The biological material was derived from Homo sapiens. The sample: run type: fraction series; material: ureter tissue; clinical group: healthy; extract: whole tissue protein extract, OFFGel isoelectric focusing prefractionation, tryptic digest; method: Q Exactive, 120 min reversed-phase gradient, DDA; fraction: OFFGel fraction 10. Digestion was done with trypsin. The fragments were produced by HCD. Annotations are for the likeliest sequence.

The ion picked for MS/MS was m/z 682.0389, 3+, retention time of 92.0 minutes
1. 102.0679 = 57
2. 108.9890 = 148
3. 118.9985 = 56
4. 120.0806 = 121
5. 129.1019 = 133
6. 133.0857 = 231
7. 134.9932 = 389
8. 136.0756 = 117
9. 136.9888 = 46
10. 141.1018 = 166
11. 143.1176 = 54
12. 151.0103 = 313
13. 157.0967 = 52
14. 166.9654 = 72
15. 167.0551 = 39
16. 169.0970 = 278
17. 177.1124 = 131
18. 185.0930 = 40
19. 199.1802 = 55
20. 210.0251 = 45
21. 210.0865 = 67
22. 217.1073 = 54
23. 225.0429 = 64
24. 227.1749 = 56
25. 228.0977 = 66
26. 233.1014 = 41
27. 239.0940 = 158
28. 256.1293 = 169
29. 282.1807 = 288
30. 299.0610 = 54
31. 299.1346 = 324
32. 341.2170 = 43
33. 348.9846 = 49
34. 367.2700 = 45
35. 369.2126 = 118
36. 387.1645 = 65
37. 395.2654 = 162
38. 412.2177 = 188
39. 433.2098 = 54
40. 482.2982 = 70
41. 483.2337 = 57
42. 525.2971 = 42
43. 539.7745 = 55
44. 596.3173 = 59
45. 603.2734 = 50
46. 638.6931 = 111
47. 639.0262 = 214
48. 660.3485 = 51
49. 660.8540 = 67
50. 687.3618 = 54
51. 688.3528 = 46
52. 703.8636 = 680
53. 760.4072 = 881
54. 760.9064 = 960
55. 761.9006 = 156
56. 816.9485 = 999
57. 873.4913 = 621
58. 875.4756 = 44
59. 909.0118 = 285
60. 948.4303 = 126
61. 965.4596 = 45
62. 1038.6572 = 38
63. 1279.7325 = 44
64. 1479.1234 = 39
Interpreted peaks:
m/z 136.0756: imm(Y)
m/z 141.1018: PA-28 internal
m/z 169.0970: PA internal
m/z 199.1802: LL-28 internal
m/z 210.0865: b2-18
m/z 227.1749: LL internal
m/z 228.0977: b2
m/z 282.1807: PAL internal
m/z 299.1346: b3
m/z 395.2654: PALL internal
m/z 412.2177: b4
m/z 483.2337: y7^2+
m/z 525.2971: b5
m/z 539.7745: y8^2+
m/z 596.3173: y9^2+
m/z 638.6931: y16^3+
m/z 639.0262: y16^3+ M+1
m/z 660.3485: y10^2+
m/z 660.8540: y10^2+ M+1
m/z 703.8636: y11^2+
m/z 760.4072: y12^2+
m/z 760.9064: y12^2+ M+1
m/z 816.9485: y13^2+
m/z 873.4913: y14^2+
m/z 909.0118: y15^2+
m/z 948.4303: y7-17
m/z 965.4596: y7
Ranked matches:
1) [Carbamyl]-SPALLLSQLLPYMENRR: 0.99
PTMs: carbamylation on the N-terminus
Theoretical neutral mass: 2043.0935 Da
Precursor error: +0.7 ppm
Intensity explained: 67%
Bond coverage: 10 of 16
Protein match: Dehydrogenase/reductase SDR family member 2, mitochondrial (DHRS2, Q13268)
Residues: 148-164
Measured neutral mass: 2043.095 Da
Residues the ladder does not order: P11-R17